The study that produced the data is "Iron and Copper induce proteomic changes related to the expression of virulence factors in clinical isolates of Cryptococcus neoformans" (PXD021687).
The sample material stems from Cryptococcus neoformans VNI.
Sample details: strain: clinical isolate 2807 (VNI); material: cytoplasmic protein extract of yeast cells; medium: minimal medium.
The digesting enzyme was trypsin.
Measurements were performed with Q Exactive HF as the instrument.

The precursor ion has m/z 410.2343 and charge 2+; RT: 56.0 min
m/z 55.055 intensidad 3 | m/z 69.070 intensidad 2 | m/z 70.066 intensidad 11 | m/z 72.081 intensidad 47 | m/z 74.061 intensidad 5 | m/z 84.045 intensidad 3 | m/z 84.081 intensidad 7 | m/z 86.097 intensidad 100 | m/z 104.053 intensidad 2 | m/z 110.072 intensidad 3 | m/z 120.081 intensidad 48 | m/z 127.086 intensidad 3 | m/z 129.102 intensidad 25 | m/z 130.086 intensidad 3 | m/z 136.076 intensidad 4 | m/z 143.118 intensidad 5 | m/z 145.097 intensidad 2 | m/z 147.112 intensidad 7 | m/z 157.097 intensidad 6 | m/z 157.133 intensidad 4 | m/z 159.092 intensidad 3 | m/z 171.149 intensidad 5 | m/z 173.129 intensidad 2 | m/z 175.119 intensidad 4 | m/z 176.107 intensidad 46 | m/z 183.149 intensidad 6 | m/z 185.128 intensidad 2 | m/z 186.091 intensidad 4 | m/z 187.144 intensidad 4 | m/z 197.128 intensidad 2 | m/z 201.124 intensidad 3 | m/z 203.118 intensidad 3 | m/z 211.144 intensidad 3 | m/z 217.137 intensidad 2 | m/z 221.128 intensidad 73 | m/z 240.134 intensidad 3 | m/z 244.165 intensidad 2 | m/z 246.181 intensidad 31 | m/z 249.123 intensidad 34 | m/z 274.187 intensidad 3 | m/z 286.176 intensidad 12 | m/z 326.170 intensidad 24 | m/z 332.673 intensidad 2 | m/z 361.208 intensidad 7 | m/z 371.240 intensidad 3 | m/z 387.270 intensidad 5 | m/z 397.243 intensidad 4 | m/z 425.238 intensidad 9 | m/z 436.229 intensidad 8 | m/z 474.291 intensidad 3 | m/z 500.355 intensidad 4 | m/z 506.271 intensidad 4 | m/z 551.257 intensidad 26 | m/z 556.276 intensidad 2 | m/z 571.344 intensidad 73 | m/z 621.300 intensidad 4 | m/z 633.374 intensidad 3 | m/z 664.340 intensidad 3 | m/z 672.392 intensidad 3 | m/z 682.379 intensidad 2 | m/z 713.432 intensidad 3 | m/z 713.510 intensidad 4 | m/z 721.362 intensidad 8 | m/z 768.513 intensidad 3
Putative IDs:
* FTPLDVK | confident
Mods: none
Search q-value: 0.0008
From protein: Heterokaryon incompatibility protein HET-C (CNAG_03638, J9VIA8)
Position in protein: 68-74
Measured neutral mass: 818.454 Da
Annotated peaks: 147.11: y(1); 246.18: y(2); 361.21: y(3); 474.29: y(4); 571.34: y(5); 286.18: y(5)++; 672.39: y(6); 249.12: b(2); 129.10: y(1)-H2O; 130.09: y(1)-NH3; 556.28: b(5)-H2O; 221.13: a(2); 183.15: int. PL-CO; 211.14: int. PL; 326.17: int. PLD; 425.24: int. PLDV; 70.07: immonium P; 72.08: immonium V; 74.06: immonium T; 84.08: immonium K-NH3; 86.10: immonium L/I; 120.08: immonium F